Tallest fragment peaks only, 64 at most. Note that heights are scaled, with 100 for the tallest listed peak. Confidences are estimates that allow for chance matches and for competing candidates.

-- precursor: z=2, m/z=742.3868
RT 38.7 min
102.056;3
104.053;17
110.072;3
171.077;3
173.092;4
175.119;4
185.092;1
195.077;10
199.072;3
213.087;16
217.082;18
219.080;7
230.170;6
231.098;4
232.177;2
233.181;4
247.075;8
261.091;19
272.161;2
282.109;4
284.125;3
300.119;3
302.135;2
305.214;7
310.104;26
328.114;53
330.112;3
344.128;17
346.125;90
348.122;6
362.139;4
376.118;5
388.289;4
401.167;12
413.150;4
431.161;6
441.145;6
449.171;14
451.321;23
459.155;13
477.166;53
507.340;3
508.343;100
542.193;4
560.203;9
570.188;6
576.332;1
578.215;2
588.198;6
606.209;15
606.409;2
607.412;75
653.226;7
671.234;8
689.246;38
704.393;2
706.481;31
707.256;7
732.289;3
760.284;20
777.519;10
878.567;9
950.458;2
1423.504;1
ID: [Acetyl]-STDMETAVVGK[TMTpro] [99%]
Modifications: acetylation on the N-terminus and a TMTpro tag on K11
Calculated monoisotopic mass: 1482.7561 Da
Mass error: +2.0 ppm
Matched intensity: 83%
Bond coverage: 9 of 10
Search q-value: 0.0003
From protein: Transmembrane protein 176A (Tmem176a, Q9DCS1)
Residues: 2-12
Taxon: Mus musculus
Observed mass: 1482.759 Da
Assigned peaks: y_1 +K[TMTpro] at 451.32, y_2 +G at 508.34, y_3 +V at 607.41, y_4 +V at 706.48, y_5 +A at 777.52, y_6 +T at 878.57, b_2 +[Acetyl]-ST at 231.10, b_3 +D at 346.13, b_4 +M at 477.17, b_5 +E at 606.21, b_6 +T at 707.26, b_2-18 at 213.09, b_3-18 at 328.11, b_4-18 at 459.16, b_5-18 at 588.20, b_6-18 at 689.25, b_7-18 at 760.28, a_1 at 102.06, a_4 at 449.17, a_5 at 578.22, int. TA at 173.09, int. TD-18 at 199.07, int. TD at 217.08, int. DM-28 at 219.08, int. DM at 247.08, int. ME at 261.09, int. TAV at 272.16, int. ETA-18 at 284.13, int. ETA at 302.14, int. TDM-18 at 330.11, int. MET-18 at 344.13, int. TDM at 348.12, int. MET at 362.14, int. DME at 376.12, imm(M) at 104.05, whole tag at 305.21

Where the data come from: Sample: Mus musculus. Experimental condition: run type: fraction series; material: liver; fraction: 15. The proteins were cleaved with trypsin. Which instrument and fragmentation? Orbitrap Exploris 480 and HCD.